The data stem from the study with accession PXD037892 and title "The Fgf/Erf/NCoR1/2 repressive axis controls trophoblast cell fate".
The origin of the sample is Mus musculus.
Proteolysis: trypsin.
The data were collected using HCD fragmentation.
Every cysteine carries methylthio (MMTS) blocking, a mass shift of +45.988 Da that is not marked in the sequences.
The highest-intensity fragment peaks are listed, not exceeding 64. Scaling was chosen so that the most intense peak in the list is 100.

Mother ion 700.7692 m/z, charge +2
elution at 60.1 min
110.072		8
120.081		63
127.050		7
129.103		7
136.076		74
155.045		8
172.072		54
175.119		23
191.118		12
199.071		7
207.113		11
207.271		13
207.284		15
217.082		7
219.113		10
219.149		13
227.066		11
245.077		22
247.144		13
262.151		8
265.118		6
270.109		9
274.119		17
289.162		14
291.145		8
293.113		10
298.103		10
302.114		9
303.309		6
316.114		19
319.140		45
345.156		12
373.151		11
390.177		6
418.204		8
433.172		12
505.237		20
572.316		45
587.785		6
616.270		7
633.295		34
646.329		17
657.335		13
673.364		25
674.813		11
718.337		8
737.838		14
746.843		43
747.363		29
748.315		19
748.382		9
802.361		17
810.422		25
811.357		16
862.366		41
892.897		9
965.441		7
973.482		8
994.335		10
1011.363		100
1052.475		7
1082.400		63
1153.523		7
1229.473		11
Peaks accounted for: 175.119 -> y1, 289.162 -> y2, 418.204 -> y3, 505.237 -> y4, 633.295 -> y5, 862.366 -> y7, 1011.363 -> y8, 1082.400 -> y9, 1229.473 -> y10, 172.072 -> b2, 319.140 -> b3, 390.177 -> b4, 616.270 -> y5-NH3, 994.335 -> y8-NH3, 155.045 -> b2-NH3, 302.114 -> b3-NH3, 373.151 -> b4-NH3, 291.145 -> a3, 191.118 -> internal FA-CO, 199.071 -> internal SE-H2O, 217.082 -> internal SE, 219.113 -> internal FA, 120.081 -> Imm-F
Peptide candidates: {"GNFACNDQSENR": "99%"}
Theoretical neutral mass: 1399.5245 Da
Precursor mass error: -0.5 ppm
Intensity explained: 47%
Bonds covered: 9 of 11
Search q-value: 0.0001
Protein match: MKIAA3013 protein (Scaf11, Q6ZPE9)
Location: 1135-1146
Organism: Mus musculus
Residues the ladder does not order: G1-N2, N6-D7